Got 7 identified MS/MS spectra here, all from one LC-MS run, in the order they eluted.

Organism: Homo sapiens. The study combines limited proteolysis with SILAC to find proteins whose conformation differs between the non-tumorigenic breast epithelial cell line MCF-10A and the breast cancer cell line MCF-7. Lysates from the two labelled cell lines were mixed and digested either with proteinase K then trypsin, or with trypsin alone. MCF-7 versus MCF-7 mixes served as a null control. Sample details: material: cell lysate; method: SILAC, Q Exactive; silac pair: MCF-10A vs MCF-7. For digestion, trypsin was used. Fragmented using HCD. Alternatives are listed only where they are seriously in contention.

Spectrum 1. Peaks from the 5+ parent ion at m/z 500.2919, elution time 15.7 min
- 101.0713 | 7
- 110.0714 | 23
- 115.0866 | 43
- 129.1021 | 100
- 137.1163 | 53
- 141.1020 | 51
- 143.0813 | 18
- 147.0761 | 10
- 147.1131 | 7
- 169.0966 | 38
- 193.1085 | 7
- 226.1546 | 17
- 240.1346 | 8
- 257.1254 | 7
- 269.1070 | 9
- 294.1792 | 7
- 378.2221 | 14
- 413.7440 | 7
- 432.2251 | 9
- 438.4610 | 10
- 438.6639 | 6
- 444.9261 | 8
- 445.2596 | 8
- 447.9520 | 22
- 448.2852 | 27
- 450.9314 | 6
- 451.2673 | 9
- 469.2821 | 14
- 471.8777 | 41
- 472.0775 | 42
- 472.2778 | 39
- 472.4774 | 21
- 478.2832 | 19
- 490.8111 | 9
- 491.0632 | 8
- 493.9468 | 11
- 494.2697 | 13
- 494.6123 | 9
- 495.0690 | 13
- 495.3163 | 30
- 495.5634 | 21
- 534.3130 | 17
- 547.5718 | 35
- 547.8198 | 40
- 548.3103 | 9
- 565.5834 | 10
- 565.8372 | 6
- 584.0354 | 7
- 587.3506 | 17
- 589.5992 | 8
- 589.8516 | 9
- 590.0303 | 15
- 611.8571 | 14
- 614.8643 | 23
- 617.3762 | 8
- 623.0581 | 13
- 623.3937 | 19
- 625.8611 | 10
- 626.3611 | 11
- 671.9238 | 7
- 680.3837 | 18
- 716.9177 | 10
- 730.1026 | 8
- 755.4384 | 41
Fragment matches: 147.11: y1+ | 587.35: y6+ | 294.18: y6++ | 755.44: y8+ | 378.22: y8++ | 413.74: y9++ | 625.86: y13++ | 471.88: y24^5 | 143.08: b2+ | 240.13: b3+ | 129.10: y1-H2O+ | 469.28: y10-NH3++ | 716.92: y15-NH3++ | 115.09: a2+ | 101.07: Imm-Q | 472.08: y24^5 M+1 | 472.28: y24^5 M+2 | 472.48: y24^5 M+3 | 626.36: y13++ M+1
Shortlist: {"AAPAPKAQKGQKAPAQKAPAPKASGK": 0.90}

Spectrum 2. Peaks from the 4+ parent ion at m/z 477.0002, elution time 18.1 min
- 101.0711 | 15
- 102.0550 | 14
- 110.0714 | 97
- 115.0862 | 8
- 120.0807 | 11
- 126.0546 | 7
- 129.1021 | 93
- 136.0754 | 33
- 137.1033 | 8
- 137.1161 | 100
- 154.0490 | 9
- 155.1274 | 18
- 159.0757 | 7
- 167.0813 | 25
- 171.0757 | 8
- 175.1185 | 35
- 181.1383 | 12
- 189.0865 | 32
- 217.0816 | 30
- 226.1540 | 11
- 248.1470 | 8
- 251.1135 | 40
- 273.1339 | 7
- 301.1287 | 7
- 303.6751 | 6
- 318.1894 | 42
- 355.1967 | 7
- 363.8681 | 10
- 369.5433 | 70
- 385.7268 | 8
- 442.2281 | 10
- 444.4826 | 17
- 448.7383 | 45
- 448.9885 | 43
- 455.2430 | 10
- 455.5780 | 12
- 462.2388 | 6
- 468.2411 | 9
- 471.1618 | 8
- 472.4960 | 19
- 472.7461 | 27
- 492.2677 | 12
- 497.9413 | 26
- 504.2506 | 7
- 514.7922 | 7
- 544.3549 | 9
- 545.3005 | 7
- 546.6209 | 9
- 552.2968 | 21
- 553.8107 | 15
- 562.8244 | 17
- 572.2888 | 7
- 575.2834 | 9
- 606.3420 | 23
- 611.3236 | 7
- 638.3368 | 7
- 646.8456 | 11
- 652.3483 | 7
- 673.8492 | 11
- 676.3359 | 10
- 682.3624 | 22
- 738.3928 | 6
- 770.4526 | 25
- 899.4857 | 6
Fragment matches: 175.12: y1+ | 606.34: y4+ | 303.68: y4++ | 553.81: y8++ | 369.54: y8+++ | 611.32: y9++ | 646.85: y10++ | 682.36: y11++ | 455.24: y11+++ | 497.94: y12+++ | 552.30: y13+++ | 448.74: y14++++ | 251.11: b2+ | 545.30: y8-NH3++ | 673.85: y11-NH3++ | 472.50: precursor-H2O++++ | 472.75: precursor-NH3++++ | 101.07: Imm-Q | 102.06: Imm-E | 110.07: Imm-H | 120.08: Imm-F | 136.08: Imm-Y | 448.99: y14++++ M+1 | 455.58: y11+++ M+1
Shortlist: {"(+42.01)-AHYKAADSKREQFRR": 0.99}

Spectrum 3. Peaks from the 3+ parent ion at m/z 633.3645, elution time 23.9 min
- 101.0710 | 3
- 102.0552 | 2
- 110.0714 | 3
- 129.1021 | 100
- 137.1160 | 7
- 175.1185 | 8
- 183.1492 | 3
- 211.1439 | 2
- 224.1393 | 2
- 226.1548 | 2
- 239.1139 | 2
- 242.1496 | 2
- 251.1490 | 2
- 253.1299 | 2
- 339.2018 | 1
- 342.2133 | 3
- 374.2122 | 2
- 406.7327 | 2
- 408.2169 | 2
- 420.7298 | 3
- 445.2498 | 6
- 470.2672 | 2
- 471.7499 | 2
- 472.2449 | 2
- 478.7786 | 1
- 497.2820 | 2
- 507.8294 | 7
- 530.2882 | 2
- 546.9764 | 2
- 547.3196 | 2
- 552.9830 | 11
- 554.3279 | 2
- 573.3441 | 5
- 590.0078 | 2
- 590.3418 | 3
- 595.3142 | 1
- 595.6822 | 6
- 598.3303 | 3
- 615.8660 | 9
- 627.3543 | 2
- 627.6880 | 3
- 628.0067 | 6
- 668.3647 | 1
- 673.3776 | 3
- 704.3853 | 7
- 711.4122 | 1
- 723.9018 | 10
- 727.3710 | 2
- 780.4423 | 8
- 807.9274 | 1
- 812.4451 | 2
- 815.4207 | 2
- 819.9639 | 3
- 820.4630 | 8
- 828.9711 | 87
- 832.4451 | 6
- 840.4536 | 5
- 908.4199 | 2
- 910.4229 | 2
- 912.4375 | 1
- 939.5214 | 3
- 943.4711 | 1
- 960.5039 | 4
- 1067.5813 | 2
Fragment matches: 175.12: y1+ | 507.83: y8++ | 615.87: y10++ | 673.38: y11++ | 723.90: y12++ | 780.44: y13++ | 828.97: y14++ | 552.98: y14+++ | 595.68: y15+++ | 242.15: b2+ | 339.20: b3+ | 668.36: b6+ | 819.96: y14-H2O++ | 820.46: y14-NH3++ | 224.14: b2-H2O+ | 704.39: b12-NH3++ | 627.35: precursor-H2O+++ | 627.69: precursor-NH3+++ | 183.15: int(PL-CO) | 211.14: int(PL) | 226.15: int(KP) | 101.07: Imm-Q | 102.06: Imm-E
Shortlist: {"(+42.01)-AKPLTDSEKRKQISVR": 0.90}

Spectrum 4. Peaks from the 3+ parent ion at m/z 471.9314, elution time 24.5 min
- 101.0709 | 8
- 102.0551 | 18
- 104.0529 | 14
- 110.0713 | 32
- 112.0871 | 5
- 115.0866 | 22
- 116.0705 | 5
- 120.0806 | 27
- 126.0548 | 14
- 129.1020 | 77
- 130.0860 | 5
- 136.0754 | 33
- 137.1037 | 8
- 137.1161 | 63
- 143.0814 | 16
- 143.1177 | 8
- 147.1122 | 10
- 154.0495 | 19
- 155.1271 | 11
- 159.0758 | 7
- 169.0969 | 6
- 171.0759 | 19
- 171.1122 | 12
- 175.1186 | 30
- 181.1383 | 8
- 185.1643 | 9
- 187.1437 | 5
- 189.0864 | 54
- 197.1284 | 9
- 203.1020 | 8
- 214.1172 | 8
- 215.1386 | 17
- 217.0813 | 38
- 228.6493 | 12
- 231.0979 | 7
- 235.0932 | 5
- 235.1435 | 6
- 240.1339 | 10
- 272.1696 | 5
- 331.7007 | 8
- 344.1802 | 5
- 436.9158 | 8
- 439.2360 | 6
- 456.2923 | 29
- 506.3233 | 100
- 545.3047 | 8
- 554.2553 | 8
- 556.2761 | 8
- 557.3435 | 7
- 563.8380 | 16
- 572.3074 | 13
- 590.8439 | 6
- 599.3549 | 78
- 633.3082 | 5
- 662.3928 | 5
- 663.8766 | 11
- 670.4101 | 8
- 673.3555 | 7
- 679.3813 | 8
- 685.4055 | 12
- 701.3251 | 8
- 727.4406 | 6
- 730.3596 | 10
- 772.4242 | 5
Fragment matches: 175.12: y1+ | 456.29: y4+ | 228.65: y4++ | 557.34: y5+ | 727.44: y7+ | 506.32: y9++ | 563.84: y10++ | 599.35: y11++ | 663.88: y12++ | 217.08: b2+ | 590.84: y11-NH3++ | 189.09: a2+ | 102.06: Imm-E | 112.09: Imm-R-NH3
Shortlist: {"SEADKRGLTPLAR": 0.99}

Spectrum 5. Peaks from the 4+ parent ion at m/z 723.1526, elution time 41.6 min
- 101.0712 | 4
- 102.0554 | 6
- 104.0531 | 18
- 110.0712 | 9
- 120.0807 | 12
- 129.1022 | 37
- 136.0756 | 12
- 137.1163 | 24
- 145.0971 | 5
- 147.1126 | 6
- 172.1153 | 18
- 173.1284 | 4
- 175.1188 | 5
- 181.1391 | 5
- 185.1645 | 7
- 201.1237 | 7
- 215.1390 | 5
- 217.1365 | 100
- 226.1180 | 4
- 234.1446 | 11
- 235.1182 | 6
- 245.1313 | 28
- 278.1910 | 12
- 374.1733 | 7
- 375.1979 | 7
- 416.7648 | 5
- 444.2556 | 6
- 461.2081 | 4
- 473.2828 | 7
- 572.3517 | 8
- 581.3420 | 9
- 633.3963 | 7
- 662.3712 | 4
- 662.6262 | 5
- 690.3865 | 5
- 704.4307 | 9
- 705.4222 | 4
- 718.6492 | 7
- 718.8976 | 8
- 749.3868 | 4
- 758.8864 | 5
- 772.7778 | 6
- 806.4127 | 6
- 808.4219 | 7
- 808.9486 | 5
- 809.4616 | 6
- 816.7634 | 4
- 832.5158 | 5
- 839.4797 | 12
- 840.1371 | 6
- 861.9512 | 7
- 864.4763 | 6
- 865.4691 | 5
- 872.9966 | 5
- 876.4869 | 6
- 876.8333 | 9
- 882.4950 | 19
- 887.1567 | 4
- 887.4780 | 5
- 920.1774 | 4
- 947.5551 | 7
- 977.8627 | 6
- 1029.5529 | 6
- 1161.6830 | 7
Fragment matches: 147.11: y1+ | 234.14: y2+ | 633.40: y6+ | 704.43: y7+ | 832.52: y8+ | 416.76: y8++ | 947.56: y9+ | 1161.68: y11+ | 581.34: y11++ | 873.00: y17++ | 772.78: y22+++ | 839.48: y24+++ | 882.50: y25+++ | 920.18: y26+++ | 245.13: b2+ | 374.17: b3+ | 461.21: b4+ | 758.89: b14++ | 808.42: b15++ | 1029.55: b19++ | 129.10: y1-H2O+ | 864.48: y17-NH3++ | 217.14: a2+ | 718.65: precursor-H2O++++ | 718.90: precursor-NH3++++ | 173.13: int(SL-CO) | 201.12: int(SL) | 215.14: int(LT) | 101.07: Imm-Q | 102.06: Imm-E | 104.05: Imm-M
Shortlist: {"MIESLTKDKVQAGDVITIDKATGKISK": 0.99}

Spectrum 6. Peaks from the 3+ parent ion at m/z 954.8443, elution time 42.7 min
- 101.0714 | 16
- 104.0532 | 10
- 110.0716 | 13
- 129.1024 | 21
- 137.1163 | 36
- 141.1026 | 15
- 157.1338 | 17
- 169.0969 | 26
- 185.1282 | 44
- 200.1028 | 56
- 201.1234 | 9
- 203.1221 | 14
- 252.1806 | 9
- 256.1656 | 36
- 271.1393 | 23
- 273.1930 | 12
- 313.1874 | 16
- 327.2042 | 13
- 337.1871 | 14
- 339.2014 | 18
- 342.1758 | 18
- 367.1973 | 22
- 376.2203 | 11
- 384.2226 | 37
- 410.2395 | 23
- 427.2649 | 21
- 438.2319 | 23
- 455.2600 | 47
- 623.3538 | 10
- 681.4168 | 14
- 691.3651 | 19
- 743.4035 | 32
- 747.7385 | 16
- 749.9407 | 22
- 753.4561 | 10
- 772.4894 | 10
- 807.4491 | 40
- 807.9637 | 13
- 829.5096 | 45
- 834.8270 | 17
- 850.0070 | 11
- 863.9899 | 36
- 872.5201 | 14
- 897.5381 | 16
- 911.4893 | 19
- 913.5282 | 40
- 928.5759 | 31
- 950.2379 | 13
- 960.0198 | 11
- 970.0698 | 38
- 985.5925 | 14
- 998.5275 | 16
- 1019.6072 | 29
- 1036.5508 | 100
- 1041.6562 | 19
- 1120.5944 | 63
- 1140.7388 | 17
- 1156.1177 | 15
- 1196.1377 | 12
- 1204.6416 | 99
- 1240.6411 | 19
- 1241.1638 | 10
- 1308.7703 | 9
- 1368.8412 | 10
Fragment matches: 376.22: y4+ | 743.40: y8+ | 911.49: y10+ | 998.53: y11+ | 1036.55: y22++ | 1120.59: y24++ | 1156.12: y25++ | 1204.64: y26++ | 185.13: b2+ | 256.17: b3+ | 384.22: b4+ | 455.26: b5+ | 623.35: b7+ | 129.10: y1-H2O+ | 1240.64: y13-NH3+ | 1196.14: y26-NH3++ | 367.20: b4-NH3+ | 438.23: b5-NH3+ | 157.13: a2+ | 427.26: a5+ | 141.10: int(AP-CO) | 169.10: int(AP) | 200.10: int(AQ) | 271.14: int(AQA) | 313.19: int(LAQ) | 337.19: int(APAP) | 342.18: int(GNVA) | 101.07: Imm-Q | 104.05: Imm-M
Shortlist: {"ALAQAPAPAPGPAQGPLPMKSPAPGNVAASK": 0.90}

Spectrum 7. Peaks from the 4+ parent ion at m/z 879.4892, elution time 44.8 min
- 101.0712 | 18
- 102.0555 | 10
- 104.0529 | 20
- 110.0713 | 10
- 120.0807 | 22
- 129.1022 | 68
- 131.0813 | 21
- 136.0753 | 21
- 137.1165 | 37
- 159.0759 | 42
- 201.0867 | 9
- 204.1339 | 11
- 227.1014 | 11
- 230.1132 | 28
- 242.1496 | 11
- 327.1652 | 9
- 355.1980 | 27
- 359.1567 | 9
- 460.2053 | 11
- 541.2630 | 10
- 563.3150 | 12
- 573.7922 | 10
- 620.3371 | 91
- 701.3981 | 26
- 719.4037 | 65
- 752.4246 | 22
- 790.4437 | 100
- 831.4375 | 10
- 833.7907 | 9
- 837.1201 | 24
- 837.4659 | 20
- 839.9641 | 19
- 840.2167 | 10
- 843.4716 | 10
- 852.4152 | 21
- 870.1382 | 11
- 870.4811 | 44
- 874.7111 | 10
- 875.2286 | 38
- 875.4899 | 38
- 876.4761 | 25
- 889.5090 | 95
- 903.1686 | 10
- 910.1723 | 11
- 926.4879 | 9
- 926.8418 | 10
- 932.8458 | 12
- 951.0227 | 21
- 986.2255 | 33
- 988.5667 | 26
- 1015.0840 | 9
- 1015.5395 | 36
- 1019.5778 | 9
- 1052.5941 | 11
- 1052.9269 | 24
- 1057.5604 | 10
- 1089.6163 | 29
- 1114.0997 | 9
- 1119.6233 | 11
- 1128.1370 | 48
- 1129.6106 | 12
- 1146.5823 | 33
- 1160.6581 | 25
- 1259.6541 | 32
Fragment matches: 204.13: y2+ | 563.32: y6+ | 620.34: y7+ | 719.40: y8+ | 790.44: y9+ | 889.51: y10+ | 988.57: y11+ | 1089.62: y12+ | 1160.66: y13+ | 701.40: y15++ | 1015.08: y21++ | 1128.14: y23++ | 752.42: y23+++ | 833.79: y25+++ | 1052.59: y32+++ | 159.08: b2+ | 230.11: b3+ | 359.16: b4+ | 460.21: b5+ | 1015.54: b11+ | 1146.58: b12+ | 573.79: b12++ | 1259.65: b13+ | 129.10: y1-H2O+ | 1119.62: y23-NH3++ | 541.26: b6-H2O+ | 131.08: a2+ | 201.09: int(AE) | 227.10: int(PE) | 242.15: int(LQ) | 355.20: int(PEK) | 101.07: Imm-Q | 102.06: Imm-E | 104.05: Imm-M | 1052.93: y32+++ M+1
Shortlist: {"SAAETVTKGGIMLPEKSQGKVLQATVVAVGSGSKGK selected as M+1": 0.90}